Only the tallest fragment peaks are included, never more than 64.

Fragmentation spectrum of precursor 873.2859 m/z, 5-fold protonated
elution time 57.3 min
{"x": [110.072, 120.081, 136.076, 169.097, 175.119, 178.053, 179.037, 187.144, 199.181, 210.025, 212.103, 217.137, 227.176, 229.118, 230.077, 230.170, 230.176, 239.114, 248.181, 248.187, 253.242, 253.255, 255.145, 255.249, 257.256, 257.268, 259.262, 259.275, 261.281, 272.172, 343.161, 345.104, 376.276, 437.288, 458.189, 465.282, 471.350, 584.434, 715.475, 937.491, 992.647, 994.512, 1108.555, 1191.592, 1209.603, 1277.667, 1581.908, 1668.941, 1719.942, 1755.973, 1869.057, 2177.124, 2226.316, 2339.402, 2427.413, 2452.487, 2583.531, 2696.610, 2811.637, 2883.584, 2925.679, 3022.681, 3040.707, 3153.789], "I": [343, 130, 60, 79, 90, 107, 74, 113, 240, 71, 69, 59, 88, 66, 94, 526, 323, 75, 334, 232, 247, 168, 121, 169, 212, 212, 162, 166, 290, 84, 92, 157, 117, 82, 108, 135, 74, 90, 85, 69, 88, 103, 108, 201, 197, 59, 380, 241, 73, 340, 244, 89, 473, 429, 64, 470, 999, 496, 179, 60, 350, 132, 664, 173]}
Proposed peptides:
1) IITHPNFNGNTLDNDIMLIK[+229.1629]LSSPATLNSRVATVSLPR (confident)
PTMs: a TMT 6/10/11-plex tag on K20; Formula: C189[13C]4H322N53[15N]O58S; Precursor error: +4.6 ppm; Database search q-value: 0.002; Protein: Trypsin (P00761)
Fragment ions: [(2583.531, "y22+"), (3040.707, "y26+"), (230.170, "whole tag"), (2696.610, "y23+"), (2226.316, "y19+"), (2452.487, "y21+"), (2339.402, "y20+"), (1581.908, "y15+"), (2925.679, "y25+"), (110.072, "imm. H"), (1755.973, "y17+"), (1869.057, "y18+"), (1668.941, "y16+"), (199.181, "a2+"), (1191.592, "b11-H2O+"), (1209.603, "b11+"), (2811.637, "y24+"), (3153.789, "y27+"), (345.104, "internal DND"), (465.282, "b4+"), (3022.681, "y26-H2O+"), (120.081, "imm. F"), (255.145, "y2-NH3+"), (1108.555, "b10+"), (458.189, "internal LDND"), (994.512, "b9+"), (230.077, "internal DN"), (343.161, "internal LDN"), (175.119, "y1+"), (584.434, "internal LIK[+229.1629]"), (227.176, "b2+"), (715.475, "internal MLIK[+229.1629]"), (272.172, "y2+"), (437.288, "a4+"), (169.097, "internal PA"), (239.114, "internal TH"), (471.350, "internal IK[+229.1629]"), (212.103, "internal PN"), (937.491, "b8+"), (229.118, "internal LD")]

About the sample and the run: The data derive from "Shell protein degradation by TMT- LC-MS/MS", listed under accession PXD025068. Species of origin: Spondylus gaederopus. Enzymatic digestion was performed using trypsin. Run on Q Exactive HF.